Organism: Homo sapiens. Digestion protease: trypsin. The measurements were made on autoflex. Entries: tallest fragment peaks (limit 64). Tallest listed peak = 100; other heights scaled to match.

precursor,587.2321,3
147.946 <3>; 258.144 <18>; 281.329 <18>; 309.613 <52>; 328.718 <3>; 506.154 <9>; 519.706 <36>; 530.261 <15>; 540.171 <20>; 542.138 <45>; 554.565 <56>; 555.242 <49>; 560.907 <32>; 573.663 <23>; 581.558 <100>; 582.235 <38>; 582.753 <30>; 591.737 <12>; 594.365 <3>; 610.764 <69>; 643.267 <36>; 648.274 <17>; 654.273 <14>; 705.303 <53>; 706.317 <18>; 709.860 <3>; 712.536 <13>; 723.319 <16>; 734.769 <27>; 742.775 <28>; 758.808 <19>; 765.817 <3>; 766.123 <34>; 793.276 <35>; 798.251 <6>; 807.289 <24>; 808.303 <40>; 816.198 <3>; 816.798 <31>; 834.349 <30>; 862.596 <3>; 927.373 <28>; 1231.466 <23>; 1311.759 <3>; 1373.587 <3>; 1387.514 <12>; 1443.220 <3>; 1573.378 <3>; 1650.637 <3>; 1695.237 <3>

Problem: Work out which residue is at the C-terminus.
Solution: Lysine, written K.

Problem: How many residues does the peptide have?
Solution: The peptide is 14 residues long.

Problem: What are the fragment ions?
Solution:
258.14 y2-H2O
540.17 b4
554.57 parent-H3PO4^3+
581.56 parent-NH3^3+
610.76 y10^2+
648.27 y5
705.30 y6
742.78 b12^2+
798.25 b6
807.29 b13^2+
834.35 y7

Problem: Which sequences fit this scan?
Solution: KDS(ph)EEEKEGNEEEK
ID confidence: secure
Close rivals: none

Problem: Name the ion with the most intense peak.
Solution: Identity of m/z 581.558: parent-NH3^3+ - the whole peptide after loss of ammonia.

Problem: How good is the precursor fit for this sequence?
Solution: theoretical_mz=587.2350; error=-5.0 ppm.